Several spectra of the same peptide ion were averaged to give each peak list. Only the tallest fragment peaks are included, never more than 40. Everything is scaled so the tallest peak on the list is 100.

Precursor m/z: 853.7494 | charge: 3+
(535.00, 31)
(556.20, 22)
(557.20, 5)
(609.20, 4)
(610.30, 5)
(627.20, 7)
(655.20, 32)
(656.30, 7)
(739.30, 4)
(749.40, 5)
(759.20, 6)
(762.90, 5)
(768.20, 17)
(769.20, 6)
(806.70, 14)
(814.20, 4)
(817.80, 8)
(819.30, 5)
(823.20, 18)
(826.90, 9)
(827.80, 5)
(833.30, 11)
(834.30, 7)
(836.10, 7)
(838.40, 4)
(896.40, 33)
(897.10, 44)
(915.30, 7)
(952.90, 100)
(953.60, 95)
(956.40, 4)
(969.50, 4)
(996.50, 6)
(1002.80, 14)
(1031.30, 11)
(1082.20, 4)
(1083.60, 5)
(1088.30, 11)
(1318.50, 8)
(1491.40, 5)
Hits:
1. C[Pyro-carbamidomethyl]LQNGVLFQDDAFPPVSHSLGFK, probability 90%
Bonds covered: 7 of 22; Source protein: Calpain-1 catalytic subunit (Capn1, P97571); Taxon: Rattus norvegicus; Order not shown by the fragments: C1-Q3, Q9-F13, P14-K23
Peak identities: y10++ = 535.00, y15++ = 823.20, y16++ +F = 896.40, y17++ +L = 952.90, y18++ +V = 1002.80, y19++ +G = 1031.30, y20++ +N = 1088.30, b5 = 556.20, b6 +V = 655.20, b7 +L = 768.20, b8 +F = 915.30, b13 = 1491.40, a6 = 627.20, b5 isotope = 557.20, b6 isotope = 656.30, b7 isotope = 769.20

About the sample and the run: The material is from Rattus norvegicus. Which fragmentation method? CID. MS2 resolution: low (0.5 m/z tolerance).